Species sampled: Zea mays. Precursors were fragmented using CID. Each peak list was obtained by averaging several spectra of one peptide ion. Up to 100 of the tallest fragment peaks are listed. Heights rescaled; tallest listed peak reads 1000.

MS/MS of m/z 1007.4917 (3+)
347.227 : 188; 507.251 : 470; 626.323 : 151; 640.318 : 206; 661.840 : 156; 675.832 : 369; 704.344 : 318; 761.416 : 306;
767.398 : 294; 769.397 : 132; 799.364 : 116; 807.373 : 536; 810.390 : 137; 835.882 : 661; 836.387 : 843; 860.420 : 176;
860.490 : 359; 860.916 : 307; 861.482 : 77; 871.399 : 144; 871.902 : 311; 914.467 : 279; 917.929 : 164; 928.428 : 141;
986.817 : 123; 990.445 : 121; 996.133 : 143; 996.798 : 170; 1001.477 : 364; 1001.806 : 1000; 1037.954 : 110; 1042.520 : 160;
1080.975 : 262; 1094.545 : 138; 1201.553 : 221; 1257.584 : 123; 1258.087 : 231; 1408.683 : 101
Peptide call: LVHTGPGVVSM[Oxidation]ANAGPNTN[Deamidated]GSQFFIC[Carbamidomethyl]TVK
P(correct): 65%
Competing matches: LVHTGPGVVSM[Oxidation]ANAGPN[Deamidated]TNGSQFFIC[Carbamidomethyl]TVK, probability 30%
Fragment matches (best match): 1001.806 -> precursor-NH3+++ | 836.387 -> y15++ M+1 | 835.882 -> y15++ | 807.373 -> y14++ | 507.251 -> y4 | 675.832 -> b14++ | 1001.477 -> precursor-H2O+++ | 860.490 -> b9 | 704.344 -> b15++ | 860.916 -> b18++ M+1 | 761.416 -> b8 | 767.398 -> y6 | 914.467 -> y7 | 1080.975 -> y20++ | 1258.087 -> b25++ M+1 | 640.318 -> b13++ | 347.227 -> y3 | 860.420 -> b18++ | 917.929 -> b19++ | 1042.520 -> y8 | 871.399 -> y16++ | 928.428 -> y17++ | 1094.545 -> b11 | 1257.584 -> b25++ | 861.482 -> b9 M+1